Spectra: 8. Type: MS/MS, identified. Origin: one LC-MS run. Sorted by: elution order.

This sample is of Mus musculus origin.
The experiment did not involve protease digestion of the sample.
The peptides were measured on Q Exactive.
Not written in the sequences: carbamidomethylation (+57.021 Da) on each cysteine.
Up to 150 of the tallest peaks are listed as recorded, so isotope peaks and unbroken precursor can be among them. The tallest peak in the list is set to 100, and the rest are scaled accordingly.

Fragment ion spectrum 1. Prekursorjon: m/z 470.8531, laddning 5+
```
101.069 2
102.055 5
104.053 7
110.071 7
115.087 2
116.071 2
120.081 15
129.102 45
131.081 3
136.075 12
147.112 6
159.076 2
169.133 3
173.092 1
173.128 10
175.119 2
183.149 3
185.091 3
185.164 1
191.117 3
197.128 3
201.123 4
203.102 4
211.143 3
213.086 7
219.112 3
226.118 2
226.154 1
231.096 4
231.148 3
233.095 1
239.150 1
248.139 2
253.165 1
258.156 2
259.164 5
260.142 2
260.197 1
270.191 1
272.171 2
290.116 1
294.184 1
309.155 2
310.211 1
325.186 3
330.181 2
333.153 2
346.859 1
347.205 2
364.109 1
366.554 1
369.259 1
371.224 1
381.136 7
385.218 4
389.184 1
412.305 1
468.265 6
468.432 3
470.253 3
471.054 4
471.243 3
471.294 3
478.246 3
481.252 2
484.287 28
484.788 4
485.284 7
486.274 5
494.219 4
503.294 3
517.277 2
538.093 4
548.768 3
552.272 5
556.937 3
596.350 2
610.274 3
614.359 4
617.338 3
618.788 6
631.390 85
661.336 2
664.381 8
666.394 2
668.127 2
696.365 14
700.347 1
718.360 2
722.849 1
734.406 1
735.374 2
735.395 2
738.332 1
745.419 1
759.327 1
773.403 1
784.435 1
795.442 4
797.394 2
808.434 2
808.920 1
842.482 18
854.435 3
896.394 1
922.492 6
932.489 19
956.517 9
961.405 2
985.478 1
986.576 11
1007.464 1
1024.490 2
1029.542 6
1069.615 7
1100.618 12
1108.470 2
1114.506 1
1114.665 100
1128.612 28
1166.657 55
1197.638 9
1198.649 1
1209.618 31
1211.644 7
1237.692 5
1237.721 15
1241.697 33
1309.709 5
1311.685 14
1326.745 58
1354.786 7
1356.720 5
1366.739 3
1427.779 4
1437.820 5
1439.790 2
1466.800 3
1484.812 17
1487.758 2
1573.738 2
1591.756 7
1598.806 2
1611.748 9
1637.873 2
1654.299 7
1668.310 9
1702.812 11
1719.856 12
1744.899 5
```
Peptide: KFAMKEMGTPDVRIDTRLNK (prob. 99%)
Modified residues: none
Chemical formula: C101H172N30O30S2
Precursor error: -0.3 ppm
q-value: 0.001
Fragment assignments:
y_1+	147.112
y_2++	131.081
y_5+	631.390
y_9+	1114.665
y_11+	1326.745
y_12+	1427.779
y_13+	1484.812
y_14++	808.434
y_15+	1744.899
b_3+	347.205
b_4+	478.246
b_6+	735.374
b_9+	1024.490
b_11++	618.788
b_15+	1719.856
y_1-H2O+	129.102
y_5-NH3+	614.359
y_7-NH3+	842.482
y_11-NH3+	1309.709
y_13-H2O+	1466.800
y_13-NH3++	734.406
y_14-NH3+	1598.806
b_2-H2O+	258.156
b_3-NH3+	330.181
b_6-NH3+	718.360
b_9-NH3+	1007.464
b_10-H2O++	552.272
b_11-NH3++	610.274
b_15-NH3+	1702.812
internal-GT	159.076
internal-PD-CO	185.091
internal-FA-CO	191.117
internal-PD	213.086
internal-FA	219.112
internal-MK	260.142
internal-RI	270.191
internal-MGT	290.116
internal-VRI	369.259
internal-RID	385.218
internal-MKE	389.184
internal-DVRI	484.287
internal-TRLN	485.284
internal-PDVRID	696.365
Imm-E	102.055
Imm-M	104.053
Imm-F	120.081

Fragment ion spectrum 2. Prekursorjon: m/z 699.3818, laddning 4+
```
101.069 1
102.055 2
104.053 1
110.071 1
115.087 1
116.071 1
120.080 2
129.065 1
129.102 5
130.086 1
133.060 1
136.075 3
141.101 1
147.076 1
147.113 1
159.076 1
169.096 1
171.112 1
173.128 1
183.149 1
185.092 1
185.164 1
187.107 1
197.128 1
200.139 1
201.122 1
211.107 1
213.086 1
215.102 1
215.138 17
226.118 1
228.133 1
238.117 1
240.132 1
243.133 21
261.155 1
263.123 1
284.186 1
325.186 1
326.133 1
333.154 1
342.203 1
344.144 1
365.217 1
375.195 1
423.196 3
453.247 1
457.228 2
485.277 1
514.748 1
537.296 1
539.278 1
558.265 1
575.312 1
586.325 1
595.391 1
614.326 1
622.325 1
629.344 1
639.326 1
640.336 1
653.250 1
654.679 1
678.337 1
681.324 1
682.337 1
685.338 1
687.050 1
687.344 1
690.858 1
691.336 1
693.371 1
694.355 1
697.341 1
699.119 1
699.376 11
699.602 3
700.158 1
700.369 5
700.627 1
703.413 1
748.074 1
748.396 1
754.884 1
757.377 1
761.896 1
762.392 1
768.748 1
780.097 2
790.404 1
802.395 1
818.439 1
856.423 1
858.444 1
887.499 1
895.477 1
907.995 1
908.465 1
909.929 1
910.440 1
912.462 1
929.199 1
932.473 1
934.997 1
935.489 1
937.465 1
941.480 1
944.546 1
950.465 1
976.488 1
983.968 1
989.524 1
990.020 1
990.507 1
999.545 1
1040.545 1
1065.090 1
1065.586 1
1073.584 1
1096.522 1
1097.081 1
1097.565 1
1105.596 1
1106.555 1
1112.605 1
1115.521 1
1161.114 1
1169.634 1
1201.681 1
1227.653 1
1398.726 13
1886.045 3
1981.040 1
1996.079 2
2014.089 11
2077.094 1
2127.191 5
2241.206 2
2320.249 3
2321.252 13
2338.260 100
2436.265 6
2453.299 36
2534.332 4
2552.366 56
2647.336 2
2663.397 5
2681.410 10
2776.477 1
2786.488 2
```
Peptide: LEVDPNIQAVRTQEKEQIKSLNNK (prob. 99%)
Modified residues: none
Chemical formula: C119H204N36O41
Precursor error: -0.1 ppm
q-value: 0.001
Fragment assignments:
y_1+	147.113
y_2+	261.155
y_3+	375.195
y_5+	575.312
y_6+	703.413
y_8+	944.546
y_9+	1073.584
y_9++	537.296
y_10+	1201.681
y_15++	907.995
y_16+	1886.045
y_16+++	629.344
y_17+	2014.089
y_18+	2127.191
y_19+	2241.206
y_20+	2338.260
y_20++	1169.634
y_20+++	780.097
y_21+	2453.299
y_21+++	818.439
y_22+	2552.366
y_23+	2681.410
b_2+	243.133
b_3+	342.203
b_4+	457.228
b_17++	990.020
b_22+	2534.332
y_1-H2O+	129.102
y_1-NH3+	130.086
y_16-NH3++	934.997
y_17-H2O+	1996.079
y_19-NH3++	1112.605
y_20-H2O+	2320.249
y_20-NH3+	2321.252
y_20-NH3++	1161.114
y_21-NH3+	2436.265
y_23-H2O+	2663.397
a_2+	215.138
precursor++++	699.376
internal-AV	171.112
internal-SL-CO	173.128
internal-DP-CO	185.092
internal-VD-CO	187.107
internal-NI-CO	200.139
internal-SL	201.122
internal-DP	213.086
internal-VD	215.102
internal-NI	228.133
internal-PNI	325.186
internal-EVD-H2O	326.133
internal-EVD	344.144
internal-VRTQ	485.277
Imm-Q	101.069
Imm-E	102.055

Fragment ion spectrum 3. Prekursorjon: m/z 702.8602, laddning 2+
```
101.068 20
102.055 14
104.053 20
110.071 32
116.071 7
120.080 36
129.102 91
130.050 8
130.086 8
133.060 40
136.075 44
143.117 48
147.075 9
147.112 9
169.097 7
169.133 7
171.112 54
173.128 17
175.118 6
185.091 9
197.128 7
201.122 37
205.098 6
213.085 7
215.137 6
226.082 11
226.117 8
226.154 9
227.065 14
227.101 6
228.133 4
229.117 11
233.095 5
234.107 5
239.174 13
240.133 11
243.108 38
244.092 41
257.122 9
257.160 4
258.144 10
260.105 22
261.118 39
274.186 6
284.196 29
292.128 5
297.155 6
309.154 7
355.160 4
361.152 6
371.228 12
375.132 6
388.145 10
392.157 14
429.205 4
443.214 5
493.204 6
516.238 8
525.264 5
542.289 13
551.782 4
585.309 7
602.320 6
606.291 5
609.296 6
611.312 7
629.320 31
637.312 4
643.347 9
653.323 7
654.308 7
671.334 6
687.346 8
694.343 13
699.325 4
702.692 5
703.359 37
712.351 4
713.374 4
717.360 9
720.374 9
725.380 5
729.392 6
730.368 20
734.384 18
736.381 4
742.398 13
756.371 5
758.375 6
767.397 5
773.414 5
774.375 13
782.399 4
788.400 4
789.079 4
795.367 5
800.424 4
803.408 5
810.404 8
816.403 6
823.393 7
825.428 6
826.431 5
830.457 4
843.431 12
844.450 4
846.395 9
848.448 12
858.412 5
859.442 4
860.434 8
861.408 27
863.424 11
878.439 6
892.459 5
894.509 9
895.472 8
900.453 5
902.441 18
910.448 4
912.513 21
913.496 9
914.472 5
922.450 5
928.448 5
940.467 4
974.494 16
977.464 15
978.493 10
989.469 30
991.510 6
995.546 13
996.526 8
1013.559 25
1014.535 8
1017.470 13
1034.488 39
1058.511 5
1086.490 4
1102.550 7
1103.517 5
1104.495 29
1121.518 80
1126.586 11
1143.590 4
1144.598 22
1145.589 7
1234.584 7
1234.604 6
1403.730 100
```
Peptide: GLLSGNEKITMQN (prob. 99%)
Modified residues: none
Chemical formula: C58H101N17O21S
Precursor error: -1.4 ppm
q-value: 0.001
Fragment assignments:
y_1+	133.060
y_2+	261.118
y_3+	392.157
y_4+	493.204
y_5+	606.291
y_6+	734.384
y_7+	863.424
y_8+	977.464
y_9+	1034.488
y_10+	1121.518
y_11+	1234.604
b_2+	171.112
b_3+	284.196
b_4+	371.228
b_6+	542.289
b_7+	671.334
b_9+	912.513
b_10+	1013.559
b_11+	1144.598
y_2-H2O+	243.108
y_2-NH3+	244.092
y_3-NH3+	375.132
y_6-NH3+	717.360
y_7-NH3+	846.395
y_9-NH3+	1017.470
y_10-H2O+	1103.517
y_10-NH3+	1104.495
y_11-NH3++	609.296
b_6-NH3+	525.264
b_7-H2O+	653.323
b_7-NH3+	654.308
b_8-NH3+	782.399
b_9-H2O+	894.509
b_10-H2O+	995.546
b_10-NH3+	996.526
b_11-H2O+	1126.586
a_2+	143.117
precursor-NH3++	694.343
internal-LS-CO	173.128
internal-IT-H2O	197.128
internal-LS	201.122
internal-TM-CO	205.098
internal-IT	215.137
internal-TM	233.095
internal-EK-H2O	240.133
internal-EK	258.144
internal-MQ	260.105
internal-TMQ	361.152
internal-SGNE	388.145
internal-GNEK	429.205
Imm-E	102.055
Imm-M	104.053

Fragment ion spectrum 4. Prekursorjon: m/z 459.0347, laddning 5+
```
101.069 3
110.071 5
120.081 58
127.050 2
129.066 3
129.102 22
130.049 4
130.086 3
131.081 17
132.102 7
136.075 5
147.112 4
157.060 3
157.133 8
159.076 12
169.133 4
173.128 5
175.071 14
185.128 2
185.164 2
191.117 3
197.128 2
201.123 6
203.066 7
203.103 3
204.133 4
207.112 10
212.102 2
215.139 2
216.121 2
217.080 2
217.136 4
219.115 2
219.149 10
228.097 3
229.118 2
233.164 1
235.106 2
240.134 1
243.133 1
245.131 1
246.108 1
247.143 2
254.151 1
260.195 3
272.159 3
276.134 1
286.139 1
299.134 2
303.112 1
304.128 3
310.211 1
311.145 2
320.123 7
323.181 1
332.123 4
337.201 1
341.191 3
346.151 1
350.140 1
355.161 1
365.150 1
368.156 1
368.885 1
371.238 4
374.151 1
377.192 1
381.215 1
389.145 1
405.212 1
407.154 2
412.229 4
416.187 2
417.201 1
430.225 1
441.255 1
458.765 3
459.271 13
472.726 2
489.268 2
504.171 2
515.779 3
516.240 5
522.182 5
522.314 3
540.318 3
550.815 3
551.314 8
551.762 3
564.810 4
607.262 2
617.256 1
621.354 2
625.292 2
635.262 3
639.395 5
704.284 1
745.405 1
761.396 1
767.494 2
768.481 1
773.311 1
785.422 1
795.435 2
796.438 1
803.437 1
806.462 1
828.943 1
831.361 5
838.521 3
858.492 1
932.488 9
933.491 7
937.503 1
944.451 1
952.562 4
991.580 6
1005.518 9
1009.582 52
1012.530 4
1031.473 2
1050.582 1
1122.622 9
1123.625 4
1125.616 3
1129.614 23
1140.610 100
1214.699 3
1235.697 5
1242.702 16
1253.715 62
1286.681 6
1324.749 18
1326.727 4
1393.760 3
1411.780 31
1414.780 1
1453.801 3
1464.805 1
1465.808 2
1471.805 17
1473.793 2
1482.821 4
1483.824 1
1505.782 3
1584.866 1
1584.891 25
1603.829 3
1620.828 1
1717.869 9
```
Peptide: DSFGDLSSASAIMGNAKVKAHGK (prob. 99%)
Modified residues: none
Chemical formula: C97H159N29O33S
Precursor error: -0.2 ppm
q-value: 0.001
Fragment assignments:
y_1+	147.112
y_2+	204.133
y_3+	341.191
y_4+	412.229
y_5+	540.318
y_6+	639.395
y_7+	767.494
y_8+	838.521
y_9+	952.562
y_10+	1009.582
y_10+++	337.201
y_11+	1140.610
y_12+	1253.715
y_13+	1324.749
y_14+	1411.780
y_15+	1482.821
y_16++	785.422
y_17++	828.943
b_2+	203.066
b_3+	350.140
b_4+	407.154
b_5+	522.182
b_6+	635.262
y_1-H2O+	129.102
y_1-NH3+	130.086
y_3-H2O+	323.181
y_14-H2O+	1393.760
y_15-H2O+	1464.805
y_15-NH3+	1465.808
b_3-H2O+	332.123
b_4-H2O+	389.145
b_5-H2O+	504.171
b_6-H2O+	617.256
b_7-H2O+	704.284
a_2+	175.071
internal-SA-CO	131.081
internal-AI-CO	157.133
internal-SA	159.076
internal-LS-CO	173.128
internal-AI	185.128
internal-LS	201.123
internal-SF-CO	207.112
internal-IM-CO	217.136
internal-SSA-H2O	228.097
internal-DL	229.118
internal-SF	235.106
internal-IM	245.131
internal-SSA	246.108
internal-SAI-H2O	254.151
internal-SAI	272.159
internal-GDL	286.139
internal-MGN	303.112
internal-FGD	320.123
Imm-H	110.071
Imm-F	120.081
y_15+ M+1	1483.824

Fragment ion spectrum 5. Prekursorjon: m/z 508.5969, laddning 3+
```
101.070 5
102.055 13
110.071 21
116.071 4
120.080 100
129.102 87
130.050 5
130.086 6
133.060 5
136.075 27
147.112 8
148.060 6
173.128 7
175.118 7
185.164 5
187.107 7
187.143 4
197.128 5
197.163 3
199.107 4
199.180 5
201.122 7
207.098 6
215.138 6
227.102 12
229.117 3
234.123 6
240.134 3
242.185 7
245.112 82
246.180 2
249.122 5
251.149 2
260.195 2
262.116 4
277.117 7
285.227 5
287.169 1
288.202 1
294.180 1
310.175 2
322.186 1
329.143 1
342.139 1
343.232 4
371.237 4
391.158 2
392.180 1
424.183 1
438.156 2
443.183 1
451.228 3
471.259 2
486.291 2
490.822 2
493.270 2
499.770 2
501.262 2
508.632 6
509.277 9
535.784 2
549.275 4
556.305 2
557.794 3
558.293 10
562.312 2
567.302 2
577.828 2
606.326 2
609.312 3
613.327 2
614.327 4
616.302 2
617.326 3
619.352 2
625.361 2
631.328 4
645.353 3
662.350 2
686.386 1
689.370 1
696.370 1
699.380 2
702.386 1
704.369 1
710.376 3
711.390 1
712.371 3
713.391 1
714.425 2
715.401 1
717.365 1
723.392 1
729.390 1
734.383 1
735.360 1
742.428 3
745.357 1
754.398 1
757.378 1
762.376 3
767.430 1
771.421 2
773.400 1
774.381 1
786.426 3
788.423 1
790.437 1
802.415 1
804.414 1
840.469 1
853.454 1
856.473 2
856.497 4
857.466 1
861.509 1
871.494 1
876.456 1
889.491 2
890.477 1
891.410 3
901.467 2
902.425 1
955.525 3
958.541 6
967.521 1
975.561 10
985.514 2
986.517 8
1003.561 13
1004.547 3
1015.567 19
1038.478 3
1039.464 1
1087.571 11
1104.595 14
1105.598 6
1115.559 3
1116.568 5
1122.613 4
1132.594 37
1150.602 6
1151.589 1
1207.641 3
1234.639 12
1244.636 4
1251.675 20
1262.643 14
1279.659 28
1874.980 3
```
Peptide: KLTGKDVNFEFPE (prob. 99%)
Modified residues: none
Chemical formula: C70H106N16O22
Precursor error: +1.4 ppm
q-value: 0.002
Fragment assignments:
y_1+	148.060
y_2+	245.112
y_3+	392.180
b_2+	242.185
b_3+	343.232
b_10+	1132.594
b_11+	1279.659
y_1-H2O+	130.050
y_2-H2O+	227.102
b_6-H2O+	625.361
b_9-NH3+	986.517
b_9-H2O++	493.270
b_10-NH3+	1115.559
b_10-H2O++	557.794
b_10-NH3++	558.293
b_11-NH3+	1262.643
b_11-H2O++	631.328
a_10+	1104.595
a_11+	1251.675
internal-LT-CO	187.143
internal-LT-H2O	197.128
internal-LT	215.138
internal-NF-CO	234.123
internal-FE-CO	249.122
internal-NF	262.116
internal-FE	277.117
internal-TGK	287.169
internal-DVN	329.143
internal-NFE	391.158
internal-FEF	424.183
Imm-E	102.055
Imm-F	120.080
a_10+ M+1	1105.598

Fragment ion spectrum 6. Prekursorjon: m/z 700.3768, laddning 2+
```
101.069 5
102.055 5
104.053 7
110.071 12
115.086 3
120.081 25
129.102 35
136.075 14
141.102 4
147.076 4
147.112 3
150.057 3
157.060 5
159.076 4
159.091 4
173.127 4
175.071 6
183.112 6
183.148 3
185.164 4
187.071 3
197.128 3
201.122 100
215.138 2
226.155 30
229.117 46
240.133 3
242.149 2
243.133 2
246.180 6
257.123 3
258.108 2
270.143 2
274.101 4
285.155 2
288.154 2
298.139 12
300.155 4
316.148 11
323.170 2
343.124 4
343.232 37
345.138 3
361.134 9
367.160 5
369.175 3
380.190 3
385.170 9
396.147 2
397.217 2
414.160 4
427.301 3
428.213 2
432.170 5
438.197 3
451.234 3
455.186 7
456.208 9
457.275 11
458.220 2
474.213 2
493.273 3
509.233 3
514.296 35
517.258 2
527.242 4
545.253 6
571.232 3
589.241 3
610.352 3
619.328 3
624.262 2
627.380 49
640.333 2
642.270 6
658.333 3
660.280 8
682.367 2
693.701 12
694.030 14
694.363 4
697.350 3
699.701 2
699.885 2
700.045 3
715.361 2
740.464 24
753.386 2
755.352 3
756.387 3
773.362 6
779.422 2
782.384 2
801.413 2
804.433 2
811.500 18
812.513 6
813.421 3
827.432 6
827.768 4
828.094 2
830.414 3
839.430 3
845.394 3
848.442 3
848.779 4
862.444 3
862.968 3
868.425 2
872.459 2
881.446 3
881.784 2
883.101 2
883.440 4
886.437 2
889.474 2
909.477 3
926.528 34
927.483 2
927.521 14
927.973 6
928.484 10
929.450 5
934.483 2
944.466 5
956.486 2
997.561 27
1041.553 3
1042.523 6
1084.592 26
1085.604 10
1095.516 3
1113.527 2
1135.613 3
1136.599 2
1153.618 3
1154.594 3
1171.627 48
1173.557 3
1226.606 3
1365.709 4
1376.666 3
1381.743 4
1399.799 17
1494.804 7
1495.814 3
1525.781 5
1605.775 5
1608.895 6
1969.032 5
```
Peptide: DLSSADAILGNPKV (prob. 99%)
Modified residues: none
Chemical formula: C60H102N16O22
Precursor error: +2.6 ppm
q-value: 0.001
Fragment assignments:
y_2+	246.180
y_3+	343.232
y_4+	457.275
y_5+	514.296
y_6+	627.380
y_7+	740.464
y_8+	811.500
y_9+	926.528
y_10+	997.561
y_11+	1084.592
y_12+	1171.627
b_2+	229.117
b_3+	316.148
b_5+	474.213
b_6+	589.241
b_7+	660.280
b_8+	773.362
y_6-NH3+	610.352
y_12-H2O+	1153.618
y_12-NH3+	1154.594
b_3-H2O+	298.139
b_4-H2O+	385.170
b_5-H2O+	456.208
b_6-H2O+	571.232
b_7-H2O+	642.270
b_8-H2O+	755.352
a_2+	201.122
a_3+	288.154
internal-SS-CO	147.076
internal-SS-H2O	157.060
internal-SA	159.076
internal-SS	175.071
internal-AD	187.071
internal-PK	226.155
internal-ADA	258.108
internal-SAD	274.101
internal-LGN	285.155
internal-DAI	300.155
internal-SADA	345.138
internal-SSAD	361.134
internal-GNPK	397.217
y_11+ M+1	1085.604

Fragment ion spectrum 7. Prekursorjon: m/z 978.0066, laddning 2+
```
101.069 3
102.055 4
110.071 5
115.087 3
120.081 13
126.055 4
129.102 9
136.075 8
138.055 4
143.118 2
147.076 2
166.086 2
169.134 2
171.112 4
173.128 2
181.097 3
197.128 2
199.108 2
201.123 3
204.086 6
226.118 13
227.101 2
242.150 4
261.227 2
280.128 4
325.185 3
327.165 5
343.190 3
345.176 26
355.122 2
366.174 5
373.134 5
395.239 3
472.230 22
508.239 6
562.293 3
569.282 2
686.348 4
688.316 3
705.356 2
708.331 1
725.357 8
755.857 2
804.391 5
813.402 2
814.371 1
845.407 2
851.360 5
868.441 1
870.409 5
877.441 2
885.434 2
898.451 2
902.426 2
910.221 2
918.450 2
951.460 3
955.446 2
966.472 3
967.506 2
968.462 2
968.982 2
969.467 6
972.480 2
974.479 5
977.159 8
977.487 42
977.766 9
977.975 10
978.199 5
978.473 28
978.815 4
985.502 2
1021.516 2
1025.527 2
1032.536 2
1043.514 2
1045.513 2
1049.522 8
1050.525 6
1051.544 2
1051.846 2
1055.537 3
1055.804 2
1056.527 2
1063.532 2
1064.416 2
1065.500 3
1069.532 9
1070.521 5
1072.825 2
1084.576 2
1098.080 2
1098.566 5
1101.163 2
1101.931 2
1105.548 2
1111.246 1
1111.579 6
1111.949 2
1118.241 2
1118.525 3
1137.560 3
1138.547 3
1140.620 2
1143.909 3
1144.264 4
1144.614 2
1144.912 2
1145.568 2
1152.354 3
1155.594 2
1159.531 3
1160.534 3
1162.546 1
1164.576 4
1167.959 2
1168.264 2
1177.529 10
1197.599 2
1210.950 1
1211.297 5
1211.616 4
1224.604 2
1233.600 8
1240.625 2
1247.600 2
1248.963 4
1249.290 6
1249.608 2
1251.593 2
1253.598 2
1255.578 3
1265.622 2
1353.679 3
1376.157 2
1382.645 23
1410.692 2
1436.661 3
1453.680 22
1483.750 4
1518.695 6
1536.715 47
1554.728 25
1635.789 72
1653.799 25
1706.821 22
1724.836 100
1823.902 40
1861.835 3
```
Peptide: RWEPPPSTVSNMATVAVL (prob. 99%)
Modified residues: none
Chemical formula: C87H139N23O26S
Precursor error: +0.2 ppm
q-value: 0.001
Fragment assignments:
b_2+	343.190
b_3+	472.230
b_4+	569.282
b_8+	951.460
b_10+	1137.560
b_11+	1251.593
b_12+	1382.645
b_13+	1453.680
b_14+	1554.728
b_15+	1653.799
b_16+	1724.836
b_17+	1823.902
b_11-H2O+	1233.600
b_13-NH3+	1436.661
b_14-H2O+	1536.715
b_15-H2O+	1635.789
b_16-H2O+	1706.821
internal-VA-CO	143.118
internal-VA	171.112
internal-TV-CO	173.128
internal-EP-CO	199.108
internal-TV	201.123
internal-EP	227.101
Imm-E	102.055

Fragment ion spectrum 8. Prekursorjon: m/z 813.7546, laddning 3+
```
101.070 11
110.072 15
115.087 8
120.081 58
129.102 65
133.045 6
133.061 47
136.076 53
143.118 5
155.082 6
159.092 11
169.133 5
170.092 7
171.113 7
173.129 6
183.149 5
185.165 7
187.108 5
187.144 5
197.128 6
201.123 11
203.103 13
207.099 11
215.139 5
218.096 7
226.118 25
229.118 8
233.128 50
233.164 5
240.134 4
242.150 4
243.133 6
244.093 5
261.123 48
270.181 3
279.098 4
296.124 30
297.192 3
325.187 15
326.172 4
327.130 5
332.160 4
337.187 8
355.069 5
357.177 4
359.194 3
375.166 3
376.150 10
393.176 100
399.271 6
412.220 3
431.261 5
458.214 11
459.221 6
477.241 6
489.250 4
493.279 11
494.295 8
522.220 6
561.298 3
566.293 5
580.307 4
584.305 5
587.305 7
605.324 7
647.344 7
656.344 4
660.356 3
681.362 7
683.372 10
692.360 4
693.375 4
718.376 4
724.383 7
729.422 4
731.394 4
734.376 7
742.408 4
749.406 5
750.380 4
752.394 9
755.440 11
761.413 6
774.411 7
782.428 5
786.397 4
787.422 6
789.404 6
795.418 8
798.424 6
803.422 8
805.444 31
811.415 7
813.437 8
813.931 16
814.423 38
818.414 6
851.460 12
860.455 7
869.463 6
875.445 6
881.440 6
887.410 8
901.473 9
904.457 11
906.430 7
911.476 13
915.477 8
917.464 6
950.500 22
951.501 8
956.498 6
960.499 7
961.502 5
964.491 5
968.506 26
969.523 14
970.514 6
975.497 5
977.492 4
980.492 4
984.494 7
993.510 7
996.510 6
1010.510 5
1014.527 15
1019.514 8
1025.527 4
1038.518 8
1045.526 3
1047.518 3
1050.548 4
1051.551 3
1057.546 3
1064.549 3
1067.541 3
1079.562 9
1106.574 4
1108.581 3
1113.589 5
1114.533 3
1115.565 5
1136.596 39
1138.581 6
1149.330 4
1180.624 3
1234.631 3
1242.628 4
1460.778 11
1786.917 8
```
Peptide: SKLEFSIYPAPQVSTAVVEPYN (prob. 99%)
Modified residues: none
Chemical formula: C113H171N25O35
Precursor error: +2.1 ppm
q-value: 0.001
Fragment assignments:
y_1+	133.061
y_2+	296.124
y_3+	393.176
y_4+	522.220
b_5+	605.324
b_6+	692.360
b_7+	805.444
b_8+	968.506
b_10+	1136.596
b_12++	681.362
b_13+	1460.778
b_14++	774.411
b_16++	860.455
y_2-NH3+	279.098
y_3-H2O+	375.166
y_3-NH3+	376.150
b_8-H2O+	950.500
b_17-NH3++	901.473
internal-AVV	270.181
internal-PQV	325.187
internal-VEP	326.172
internal-YPA	332.160
internal-VSTA	359.194
internal-PQVS	412.220
internal-PAPQV	493.279
internal-PAPQVS	580.307
internal-PQVSTA	584.305
Imm-Q	101.070
Imm-F	120.081
Imm-Y	136.076
b_8-H2O+ M+1	951.501